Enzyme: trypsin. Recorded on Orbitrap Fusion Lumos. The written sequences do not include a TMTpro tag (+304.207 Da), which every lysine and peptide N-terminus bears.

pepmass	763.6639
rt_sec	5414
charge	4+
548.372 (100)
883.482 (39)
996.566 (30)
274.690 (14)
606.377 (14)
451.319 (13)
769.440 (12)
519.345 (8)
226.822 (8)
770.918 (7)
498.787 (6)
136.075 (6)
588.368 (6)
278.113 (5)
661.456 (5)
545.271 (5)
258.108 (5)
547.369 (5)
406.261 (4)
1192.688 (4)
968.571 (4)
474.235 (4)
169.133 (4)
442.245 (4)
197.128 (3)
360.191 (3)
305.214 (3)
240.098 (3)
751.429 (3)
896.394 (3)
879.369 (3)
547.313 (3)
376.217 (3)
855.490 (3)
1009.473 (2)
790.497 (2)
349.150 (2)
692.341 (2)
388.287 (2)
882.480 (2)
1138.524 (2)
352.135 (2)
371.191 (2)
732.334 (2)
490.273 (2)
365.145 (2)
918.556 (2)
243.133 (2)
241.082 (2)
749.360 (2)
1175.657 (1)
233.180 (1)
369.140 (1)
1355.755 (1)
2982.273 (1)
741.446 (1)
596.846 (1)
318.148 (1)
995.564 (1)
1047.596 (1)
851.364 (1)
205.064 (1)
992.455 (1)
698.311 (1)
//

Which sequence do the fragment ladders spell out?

Precursor (4+) at m/z 763.6639: neutral mass 3050.626 Da.

y ions in order from the C-terminus, measured from water plus a proton (19.018):
y1 451.319: +432.301 = K(+304.21)
y2 548.372: +97.053 = P
y3 661.456: +113.084 = L/I
y4 790.497: +129.041 = E
y5 918.556: +128.059 = Q
y6 1047.596: +129.040 = E
Step from the last y ion to MH+: 2004.04 = a gap, left open

b-ion ladder, read starting at the N-terminus, from a single proton (1.007):
b1 406.261: +405.254 = T with the terminal +304.21
b2 519.345: +113.084 = L/I
b3 606.377: +87.032 = S
b4 769.440: +163.063 = Y
b5 883.482: +114.042 = N
b6 996.566: +113.084 = L/I
b8 1192.688: +196.122 = a gap that could be P + V
b9 1355.755: +163.067 = Y

Joining the ladders at b 1355.755 and y 1047.596: 649.29 = a gap, left open

From these steps alone: TLSYNL[196.122]Y[649.29]EQELPK. Any L could be I.

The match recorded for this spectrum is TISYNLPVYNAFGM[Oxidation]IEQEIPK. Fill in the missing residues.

196.122: PV, 196.121 by calculation
649.29: NAFGM[Oxidation]I, 649.289 by calculation
Its calculated mass is 3050.628 Da, and the precursor gives 3050.626.

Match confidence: 99%
What each peak is:
* 548.372 = y2+
* 883.482 = b5+
* 996.566 = b6+
* 274.690 = y2++
* 606.377 = b3+
* 451.319 = y1+
* 769.440 = b4+
* 519.345 = b2+
* 136.075 = Imm-Y
* 588.368 = b3-H2O+
* 278.113 = internal YN
* 661.456 = y3+
* 545.271 = internal PVYNA
* 258.108 = internal EQ
* 406.261 = b1+
* 1192.688 = b8+
* 968.571 = a6+
* 474.235 = internal PVYN
* 169.133 = internal PV-CO
* 197.128 = internal PV
* 360.191 = internal PVY
* 305.214 = whole tag
* 240.098 = internal EQ-H2O
* 751.429 = b4-H2O+
* 855.490 = a5+
* 790.497 = y4+
* 349.150 = internal YNA
* 692.341 = internal PVYNAF
* 352.135 = internal FGM[Oxidation]
* 371.191 = internal IEQ
* 365.145 = internal SYN
* 918.556 = y5+
* 243.133 = internal IE
* 1175.657 = b8-NH3+
* 1355.755 = b9+
* 741.446 = a4+
* 318.148 = internal GM[Oxidation]I
* 1047.596 = y6+
* 205.064 = internal GM[Oxidation]